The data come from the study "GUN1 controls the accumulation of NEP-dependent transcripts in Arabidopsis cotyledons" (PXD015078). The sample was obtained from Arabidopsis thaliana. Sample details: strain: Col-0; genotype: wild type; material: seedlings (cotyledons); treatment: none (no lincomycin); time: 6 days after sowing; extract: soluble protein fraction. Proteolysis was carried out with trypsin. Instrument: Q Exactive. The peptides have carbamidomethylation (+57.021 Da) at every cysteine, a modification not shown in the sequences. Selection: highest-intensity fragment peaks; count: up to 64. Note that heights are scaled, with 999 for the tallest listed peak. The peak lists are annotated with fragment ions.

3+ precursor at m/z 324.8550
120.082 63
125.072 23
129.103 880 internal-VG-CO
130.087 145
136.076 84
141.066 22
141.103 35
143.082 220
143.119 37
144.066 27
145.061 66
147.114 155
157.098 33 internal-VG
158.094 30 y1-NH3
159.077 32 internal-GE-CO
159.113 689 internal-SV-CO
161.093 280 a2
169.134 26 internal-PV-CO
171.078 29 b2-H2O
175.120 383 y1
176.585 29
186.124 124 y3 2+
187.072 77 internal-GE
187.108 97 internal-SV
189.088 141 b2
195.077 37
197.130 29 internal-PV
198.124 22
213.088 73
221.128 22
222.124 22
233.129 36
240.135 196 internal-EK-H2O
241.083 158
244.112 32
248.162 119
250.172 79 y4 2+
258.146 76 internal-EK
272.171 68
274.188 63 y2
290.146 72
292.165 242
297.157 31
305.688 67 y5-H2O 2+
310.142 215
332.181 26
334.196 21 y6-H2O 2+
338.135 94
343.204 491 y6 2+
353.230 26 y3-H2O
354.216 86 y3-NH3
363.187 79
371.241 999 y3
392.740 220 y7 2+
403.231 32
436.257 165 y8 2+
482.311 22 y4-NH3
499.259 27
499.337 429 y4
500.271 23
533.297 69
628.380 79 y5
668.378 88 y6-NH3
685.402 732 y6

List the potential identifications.
TSVGEKPVR (confident)

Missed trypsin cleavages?
None present.